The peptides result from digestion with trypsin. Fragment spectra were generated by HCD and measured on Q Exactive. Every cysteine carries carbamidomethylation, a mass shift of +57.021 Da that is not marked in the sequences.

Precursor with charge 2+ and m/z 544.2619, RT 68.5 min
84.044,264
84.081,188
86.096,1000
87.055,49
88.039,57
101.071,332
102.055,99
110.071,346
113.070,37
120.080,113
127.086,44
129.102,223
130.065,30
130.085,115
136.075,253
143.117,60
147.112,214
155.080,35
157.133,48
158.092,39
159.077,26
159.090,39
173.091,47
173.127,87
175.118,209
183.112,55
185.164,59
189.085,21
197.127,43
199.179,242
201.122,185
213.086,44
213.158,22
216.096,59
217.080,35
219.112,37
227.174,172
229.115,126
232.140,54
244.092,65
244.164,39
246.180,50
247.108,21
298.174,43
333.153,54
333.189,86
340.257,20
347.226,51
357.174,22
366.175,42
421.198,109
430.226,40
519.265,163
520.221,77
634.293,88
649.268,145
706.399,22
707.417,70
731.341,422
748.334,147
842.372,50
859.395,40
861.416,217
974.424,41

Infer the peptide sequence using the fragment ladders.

The precursor appears at m/z 544.2619 with charge 2+; its neutral mass is 1086.509 Da.

y ions in order from the C-terminus, measured from water plus a proton (19.018):
y1 175.118: +156.100 = R
y2 232.140: +57.022 = G
y3 333.189: +101.049 = T
y4 519.265: +186.076 = W
y5 634.293: +115.028 = D
y6 731.341: +97.048 = P
y7 859.395: +128.054 = Q
y8 974.424: +115.029 = D
From the last y ion to the whole peptide (MH+): 113.09 = L/I

b ions in order from the N-terminus, measured from a proton (1.007):
b2 229.115: +228.108 = possibly D + L/I, or E + V, or M + P
b3 357.174: +128.059 = Q

The spectrum matches LDQPDWTGR, whose calculated mass is 1086.509 Da. The masses do not tell L from I, so that choice is not read from the ladders.

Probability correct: 0.99
Fragment annotation: 175.118 y(1) | 232.140 y(2) | 333.189 y(3) | 519.265 y(4) | 634.293 y(5) | 731.341 y(6) | 366.175 y(6)++ | 859.395 y(7) | 974.424 y(8) | 229.115 b(2) | 357.174 b(3) | 158.092 y(1)-NH3 | 842.372 y(7)-NH3 | 421.198 y(7)-H2O++ | 201.122 a(2) | 84.044 imm Q-NH3 | 86.096 imm L/I | 88.039 imm D | 101.071 imm Q | 159.090 imm W
Probable second peptide in the scan: LIIVEGCQR [z=2] - 227.174 b(2) | 340.257 b(3) | 649.268 y(5) | 748.334 y(6) | 861.416 y(7)